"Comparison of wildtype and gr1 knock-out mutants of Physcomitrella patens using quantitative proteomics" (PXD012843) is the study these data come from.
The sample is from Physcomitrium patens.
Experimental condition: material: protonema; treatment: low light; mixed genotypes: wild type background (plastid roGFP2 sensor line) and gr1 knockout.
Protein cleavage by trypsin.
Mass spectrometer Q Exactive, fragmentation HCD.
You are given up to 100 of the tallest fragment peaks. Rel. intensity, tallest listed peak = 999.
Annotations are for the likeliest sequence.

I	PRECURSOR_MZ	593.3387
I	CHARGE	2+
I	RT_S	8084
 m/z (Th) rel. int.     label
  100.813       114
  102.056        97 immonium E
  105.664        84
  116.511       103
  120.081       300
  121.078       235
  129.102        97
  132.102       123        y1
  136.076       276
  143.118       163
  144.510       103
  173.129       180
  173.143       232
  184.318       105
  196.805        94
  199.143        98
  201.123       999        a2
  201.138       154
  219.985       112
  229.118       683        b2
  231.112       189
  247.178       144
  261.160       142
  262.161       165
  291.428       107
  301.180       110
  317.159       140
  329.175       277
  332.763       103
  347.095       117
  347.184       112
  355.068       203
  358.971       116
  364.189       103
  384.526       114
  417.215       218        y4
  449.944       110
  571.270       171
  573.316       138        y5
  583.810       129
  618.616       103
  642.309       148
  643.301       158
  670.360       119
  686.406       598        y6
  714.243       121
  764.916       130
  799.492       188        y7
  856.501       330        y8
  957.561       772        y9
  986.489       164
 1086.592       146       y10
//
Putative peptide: VETGIIRPGML
Confidence: 99%
Formula: C52H92N14O15S
Explained intensity: 42%
Bond coverage: 8 of 10
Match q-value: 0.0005
Measured neutral mass: 1184.663 Da
Peptide ends: one end was not made by the enzyme